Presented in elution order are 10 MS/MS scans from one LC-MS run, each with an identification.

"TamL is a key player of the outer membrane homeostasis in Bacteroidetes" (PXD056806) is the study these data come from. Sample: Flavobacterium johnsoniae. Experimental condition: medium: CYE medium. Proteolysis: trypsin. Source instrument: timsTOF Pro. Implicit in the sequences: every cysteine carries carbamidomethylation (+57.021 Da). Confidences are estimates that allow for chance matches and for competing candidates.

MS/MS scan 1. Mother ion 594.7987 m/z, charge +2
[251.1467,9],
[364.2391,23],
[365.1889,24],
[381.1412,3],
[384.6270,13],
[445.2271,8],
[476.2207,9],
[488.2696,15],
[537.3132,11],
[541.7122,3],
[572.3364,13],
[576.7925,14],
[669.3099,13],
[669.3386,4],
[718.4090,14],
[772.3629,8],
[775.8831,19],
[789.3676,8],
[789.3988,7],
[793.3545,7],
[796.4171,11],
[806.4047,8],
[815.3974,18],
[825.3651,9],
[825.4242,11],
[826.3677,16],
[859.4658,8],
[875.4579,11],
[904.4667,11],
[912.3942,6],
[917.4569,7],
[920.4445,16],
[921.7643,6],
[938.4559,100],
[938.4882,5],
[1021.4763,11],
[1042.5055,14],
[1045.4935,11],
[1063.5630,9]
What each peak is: 251.1467 b2, 364.2391 b3, 365.1889 y3, 476.2207 y4-H2O, 806.4047 b7-H2O, 825.3651 y7, 920.4445 y8-H2O, 938.4559 y8, 1042.5055 b9
Proposed peptide: LHIETTEMSK, 90%
Molecular formula: C50H85N13O18S
Precursor error: -2.3 ppm
Intensity explained: 41%
Source protein: Oxygen tolerance (SAMN05444388_10993, A0A1M5S1N8)
Protein positions: 516-525
Organism: Flavobacterium johnsoniae

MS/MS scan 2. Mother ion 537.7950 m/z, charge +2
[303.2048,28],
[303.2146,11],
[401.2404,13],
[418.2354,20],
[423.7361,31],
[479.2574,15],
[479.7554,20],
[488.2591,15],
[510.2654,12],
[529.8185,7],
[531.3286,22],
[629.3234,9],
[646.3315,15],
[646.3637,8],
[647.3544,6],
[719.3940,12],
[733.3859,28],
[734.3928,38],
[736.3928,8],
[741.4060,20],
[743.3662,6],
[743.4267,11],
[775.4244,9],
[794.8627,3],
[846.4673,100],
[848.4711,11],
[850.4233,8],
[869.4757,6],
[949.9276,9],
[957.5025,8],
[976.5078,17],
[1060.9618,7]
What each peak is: 303.2146 y2, 418.2354 y3, 423.7361 y7++, 479.2574 y8-H2O++, 488.2591 y8++, 531.3286 y4, 629.3234 y5-NH3, 646.3637 y5, 733.3859 y6, 846.4673 y7, 957.5025 y8-H2O
Proposed peptide: VEISDLDKR, 99%
Molecular formula: C45H79N13O17
Precursor error: +3.5 ppm
Intensity explained: 50%

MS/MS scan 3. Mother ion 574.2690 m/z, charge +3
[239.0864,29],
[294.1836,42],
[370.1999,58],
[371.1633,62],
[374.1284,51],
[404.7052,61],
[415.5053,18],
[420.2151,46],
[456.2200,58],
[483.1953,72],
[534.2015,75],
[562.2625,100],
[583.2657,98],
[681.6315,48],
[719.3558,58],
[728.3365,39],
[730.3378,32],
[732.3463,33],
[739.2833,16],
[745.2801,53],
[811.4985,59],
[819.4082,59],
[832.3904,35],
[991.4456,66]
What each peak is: 374.1284 internal-SNGD, 420.2151 y4, 583.2657 y5, 730.3378 y6, 819.4082 b8, 991.4456 b10
Proposed peptide: TKVASMSNGDFYGSEK, 90%
Molecular formula: C73H113N19O27S
Precursor error: +4.5 ppm
Intensity explained: 28%

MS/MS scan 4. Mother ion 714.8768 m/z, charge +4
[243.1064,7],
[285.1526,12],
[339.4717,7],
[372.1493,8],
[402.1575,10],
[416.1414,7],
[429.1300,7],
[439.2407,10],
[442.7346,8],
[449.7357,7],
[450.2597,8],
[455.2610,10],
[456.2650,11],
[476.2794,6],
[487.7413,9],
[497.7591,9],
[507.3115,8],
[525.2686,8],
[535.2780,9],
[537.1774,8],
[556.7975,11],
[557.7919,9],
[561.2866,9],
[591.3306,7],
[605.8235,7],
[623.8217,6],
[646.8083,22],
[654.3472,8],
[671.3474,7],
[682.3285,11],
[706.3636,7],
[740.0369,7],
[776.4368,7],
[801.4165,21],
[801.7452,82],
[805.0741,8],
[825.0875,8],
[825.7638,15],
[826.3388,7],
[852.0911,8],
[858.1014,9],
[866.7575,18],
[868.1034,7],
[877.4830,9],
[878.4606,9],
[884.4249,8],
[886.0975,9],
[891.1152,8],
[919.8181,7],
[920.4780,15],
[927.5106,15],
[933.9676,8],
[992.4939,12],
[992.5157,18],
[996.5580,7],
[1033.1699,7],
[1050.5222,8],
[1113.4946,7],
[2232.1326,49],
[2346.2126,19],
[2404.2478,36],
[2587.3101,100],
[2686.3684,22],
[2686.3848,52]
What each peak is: 372.1493 internal-ANGE, 416.1414 internal-NGED, 439.2407 y8++, 455.2610 b5, 476.2794 y4, 487.7413 y9-H2O++, 646.8083 y12++, 682.3285 y13++, 706.3636 y20+++, 776.4368 y7, 801.4165 y23+++, 825.0875 y24+++, 877.4830 y8, 919.8181 y27+++, 992.4939 y9, 1050.5222 y20-NH3++, 2232.1326 y21, 2587.3101 y25, 2686.3684 y26
Proposed peptide: VAVNAGIDASRLNVIANGEDTSVNKNSK, 90%
Molecular formula: C118H202N38O44
Precursor error: +1.5 ppm
Intensity explained: 37%
Source protein: OmpA-OmpF porin, OOP family (SAMN05444388_104169, A0A1M6V170)
Protein positions: 379-406
Organism: Flavobacterium johnsoniae

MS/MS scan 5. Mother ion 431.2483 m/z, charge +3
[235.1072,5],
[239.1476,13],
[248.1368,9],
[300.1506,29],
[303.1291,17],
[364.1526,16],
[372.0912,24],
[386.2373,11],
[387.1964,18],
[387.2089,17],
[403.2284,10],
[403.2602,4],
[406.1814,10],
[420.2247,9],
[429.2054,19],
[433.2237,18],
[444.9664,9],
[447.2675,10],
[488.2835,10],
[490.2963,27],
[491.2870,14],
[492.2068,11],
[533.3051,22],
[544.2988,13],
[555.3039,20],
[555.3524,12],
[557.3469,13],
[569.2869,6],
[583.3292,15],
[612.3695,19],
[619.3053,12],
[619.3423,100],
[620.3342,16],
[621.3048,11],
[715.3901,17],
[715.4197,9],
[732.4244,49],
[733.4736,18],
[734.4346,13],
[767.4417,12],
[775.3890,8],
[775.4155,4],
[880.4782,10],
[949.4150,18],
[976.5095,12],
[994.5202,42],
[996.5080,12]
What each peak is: 386.2373 y3-NH3, 403.2602 y3, 490.2963 y4, 619.3423 y5, 715.3901 y6-NH3, 732.4244 y6, 976.5095 y8-H2O, 994.5202 y8
Proposed peptide: IALDFLESQKK, 99%
Molecular formula: C59H98N14O18
Precursor error: +3.6 ppm
Intensity explained: 33%

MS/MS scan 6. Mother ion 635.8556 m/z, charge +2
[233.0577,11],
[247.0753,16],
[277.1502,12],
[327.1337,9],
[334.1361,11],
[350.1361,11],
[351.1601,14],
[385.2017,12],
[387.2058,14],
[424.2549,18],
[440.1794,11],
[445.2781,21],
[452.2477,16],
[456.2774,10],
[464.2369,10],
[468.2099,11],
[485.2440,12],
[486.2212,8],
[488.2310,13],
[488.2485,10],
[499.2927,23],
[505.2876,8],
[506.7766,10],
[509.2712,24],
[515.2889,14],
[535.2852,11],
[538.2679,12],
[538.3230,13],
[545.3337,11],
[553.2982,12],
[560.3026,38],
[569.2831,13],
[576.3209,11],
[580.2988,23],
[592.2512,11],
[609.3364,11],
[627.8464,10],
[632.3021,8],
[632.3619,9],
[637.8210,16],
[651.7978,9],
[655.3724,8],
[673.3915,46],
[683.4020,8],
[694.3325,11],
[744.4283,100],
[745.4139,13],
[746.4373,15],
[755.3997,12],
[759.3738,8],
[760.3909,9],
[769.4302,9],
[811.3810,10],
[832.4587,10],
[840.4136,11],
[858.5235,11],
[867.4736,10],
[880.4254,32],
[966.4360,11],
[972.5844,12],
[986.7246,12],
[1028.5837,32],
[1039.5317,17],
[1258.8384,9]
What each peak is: 445.2781 y4, 509.2712 b5-H2O, 560.3026 y5, 655.3724 y6-H2O, 673.3915 y6, 744.4283 y7, 1028.5837 y10
Proposed peptide: ELGNLAIDANLK, 90%
Molecular formula: C55H95N15O19
Precursor error: +3.0 ppm
Intensity explained: 28%
Source protein: Translocation and assembly module TamB C-terminal domain-containing protein (Fjoh_1899, A5FIP0)
Protein positions: 436-447
Organism: Flavobacterium johnsoniae

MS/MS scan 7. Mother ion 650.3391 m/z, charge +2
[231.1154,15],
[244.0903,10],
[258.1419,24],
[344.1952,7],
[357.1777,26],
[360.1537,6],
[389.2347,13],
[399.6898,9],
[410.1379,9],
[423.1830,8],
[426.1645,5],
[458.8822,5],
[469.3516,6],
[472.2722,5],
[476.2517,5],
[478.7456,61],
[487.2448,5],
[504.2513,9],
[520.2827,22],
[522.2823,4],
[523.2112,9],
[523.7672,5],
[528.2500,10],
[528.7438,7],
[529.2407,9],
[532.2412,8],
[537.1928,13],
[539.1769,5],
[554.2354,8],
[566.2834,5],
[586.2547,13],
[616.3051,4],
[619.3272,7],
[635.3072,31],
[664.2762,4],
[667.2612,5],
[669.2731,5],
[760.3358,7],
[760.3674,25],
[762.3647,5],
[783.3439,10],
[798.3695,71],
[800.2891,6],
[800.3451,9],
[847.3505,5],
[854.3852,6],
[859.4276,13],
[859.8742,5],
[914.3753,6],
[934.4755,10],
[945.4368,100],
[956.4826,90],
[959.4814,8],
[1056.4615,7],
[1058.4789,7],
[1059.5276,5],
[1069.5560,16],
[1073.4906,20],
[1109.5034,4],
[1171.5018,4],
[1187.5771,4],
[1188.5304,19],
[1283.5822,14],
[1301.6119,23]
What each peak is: 231.1154 b2, 344.1952 b3, 478.7456 y8++, 532.2412 y4, 760.3674 y6, 859.4276 y7, 956.4826 y8, 1069.5560 y9
Proposed peptide: VMIPVLDDNQR, 99%
Molecular formula: C55H94N16O18S
Precursor error: -1.2 ppm
Intensity explained: 26%
Source protein: Isoleucine--tRNA ligase (ileS, A5FM29)
Protein positions: 922-932
Organism: Flavobacterium johnsoniae
Apparently also in the isolation window: IDQFYDMIEK (2+), giving 357.1777 b3, 520.2827 y4, 635.3072 y5, 798.3695 y6, 945.4368 y7, 1073.4906 y8, 1188.5304 y9

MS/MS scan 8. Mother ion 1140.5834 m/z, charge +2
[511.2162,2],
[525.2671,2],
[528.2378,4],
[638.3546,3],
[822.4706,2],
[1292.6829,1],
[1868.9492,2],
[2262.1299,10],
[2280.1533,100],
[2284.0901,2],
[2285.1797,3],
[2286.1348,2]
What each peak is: 511.2162 b5-NH3, 525.2671 y5, 528.2378 b5, 638.3546 y6, 822.4706 y8, 1292.6829 y12, 2280.1533 p
Proposed peptide: QGLNDPYTVENQVAIIYAGSK, 90%
Molecular formula: C101H158N26O34
Precursor error: +3.9 ppm
Intensity explained: 86%
Source protein: ATP synthase subunit alpha (atpA, A5FL34)
Protein positions: 447-467
Organism: Flavobacterium johnsoniae

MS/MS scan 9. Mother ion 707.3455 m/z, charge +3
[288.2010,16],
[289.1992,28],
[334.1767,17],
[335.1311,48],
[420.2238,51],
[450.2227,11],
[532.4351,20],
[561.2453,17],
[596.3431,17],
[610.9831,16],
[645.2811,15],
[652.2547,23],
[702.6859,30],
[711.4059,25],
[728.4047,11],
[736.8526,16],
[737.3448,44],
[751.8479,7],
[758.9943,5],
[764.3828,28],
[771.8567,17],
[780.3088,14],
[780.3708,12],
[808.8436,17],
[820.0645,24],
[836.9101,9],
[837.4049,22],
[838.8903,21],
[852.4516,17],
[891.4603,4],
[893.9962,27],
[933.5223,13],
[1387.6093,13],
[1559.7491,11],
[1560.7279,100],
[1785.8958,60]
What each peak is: 288.2010 y2, 335.1311 b3, 736.8526 y13++, 771.8567 y14-NH3++, 780.3708 y14++, 836.9101 y15++, 1559.7491 y14, 1785.8958 y16
Proposed peptide: GYNIISGGTDNHMMLIDLR, 90%
Molecular formula: C90H146N26O29S2
Precursor error: -2.1 ppm
Intensity explained: 23%
Source protein: Serine hydroxymethyltransferase (glyA, A5FEF4)
Protein positions: 312-330
Organism: Flavobacterium johnsoniae

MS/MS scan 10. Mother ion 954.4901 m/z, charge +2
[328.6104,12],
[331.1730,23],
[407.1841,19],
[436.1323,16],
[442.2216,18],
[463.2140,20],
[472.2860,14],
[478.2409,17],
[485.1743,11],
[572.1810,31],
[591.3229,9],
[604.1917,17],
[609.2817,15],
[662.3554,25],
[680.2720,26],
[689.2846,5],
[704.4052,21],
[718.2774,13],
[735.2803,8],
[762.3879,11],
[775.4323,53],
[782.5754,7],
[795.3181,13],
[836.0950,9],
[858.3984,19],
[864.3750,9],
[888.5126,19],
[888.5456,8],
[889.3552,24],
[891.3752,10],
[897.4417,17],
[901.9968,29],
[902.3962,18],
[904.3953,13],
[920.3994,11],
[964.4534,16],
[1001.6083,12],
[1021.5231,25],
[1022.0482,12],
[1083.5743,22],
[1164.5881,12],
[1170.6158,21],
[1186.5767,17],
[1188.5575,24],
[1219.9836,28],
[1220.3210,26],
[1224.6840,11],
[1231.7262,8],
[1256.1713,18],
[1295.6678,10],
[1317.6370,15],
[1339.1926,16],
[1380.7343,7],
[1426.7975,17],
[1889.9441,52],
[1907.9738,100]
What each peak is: 478.2409 y4, 591.3229 y5, 704.4052 y6, 735.2803 b7, 775.4323 y7, 888.5126 y8, 889.3552 b9-H2O, 1001.6083 y9, 1186.5767 b12-H2O, 1317.6370 b13, 1907.9738 p
Proposed peptide: TLDMGCGTAILAILAEMK, 90%
Molecular formula: C81H142N20O26S3
Precursor error: +4.7 ppm
Intensity explained: 28%
Source protein: Ribosomal protein L11 methyltransferase (prmA, A0A1J7CJM5)
Protein positions: 146-163
Organism: Flavobacterium johnsoniae